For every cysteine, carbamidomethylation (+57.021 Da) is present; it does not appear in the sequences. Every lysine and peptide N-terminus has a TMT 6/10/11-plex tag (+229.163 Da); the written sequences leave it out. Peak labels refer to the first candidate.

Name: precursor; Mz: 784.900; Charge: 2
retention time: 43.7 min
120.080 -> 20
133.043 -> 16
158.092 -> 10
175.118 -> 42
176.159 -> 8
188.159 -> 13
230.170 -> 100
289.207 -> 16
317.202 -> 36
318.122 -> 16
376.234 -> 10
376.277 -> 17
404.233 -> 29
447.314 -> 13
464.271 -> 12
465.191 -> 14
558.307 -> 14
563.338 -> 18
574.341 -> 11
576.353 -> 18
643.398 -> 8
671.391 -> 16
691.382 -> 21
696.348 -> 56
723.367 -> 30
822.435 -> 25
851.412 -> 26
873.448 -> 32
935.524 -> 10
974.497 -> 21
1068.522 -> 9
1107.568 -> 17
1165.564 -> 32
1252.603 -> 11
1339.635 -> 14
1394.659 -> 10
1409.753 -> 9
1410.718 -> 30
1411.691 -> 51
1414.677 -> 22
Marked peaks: imm. F 120.080, imm. C(cam) 133.043, y1-NH3 158.092, y1 175.118, intact tag 230.170, a1 289.207, b1 317.202, y2-NH3 318.122, b2 404.233, y3-NH3 465.191, b4 558.307, a5 643.398, b5 671.391, y5 696.348, b7 873.448, b8 974.497, y10 1165.564, y11 1252.603
Hits:
  SSPGLSDTIFCR [99%]
Mods: only the fixed ones | Chemical formula: C64[13C]4H110N17[15N]O22S | Calculated mass: 1567.7867 Da | Explained intensity: 55% | Cleavages seen: 7 of 11 | Species: Homo sapiens | Observed mass: 1567.785 Da | Stretches of unproven order: P3-G4, S6-D7, I9-C11

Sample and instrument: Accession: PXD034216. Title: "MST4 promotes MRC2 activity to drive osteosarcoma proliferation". The biological source of the sample is Homo sapiens. The study examines how the kinase MST4 drives osteosarcoma cell proliferation. SaOS-2 osteosarcoma cells overexpressing MST4 were compared with empty-vector control cells (three dish replicates each) by TMT-labelled quantitative proteomics, with follow-up PRM validation and siRNA knockdown of candidate proteins. Sample details: strain: SaOS-2; material: osteosarcoma cells; tmt mix: MST4 overexpression and empty vector control, three replicates each. The digesting enzyme was trypsin. These are HCD spectra acquired on Orbitrap Fusion.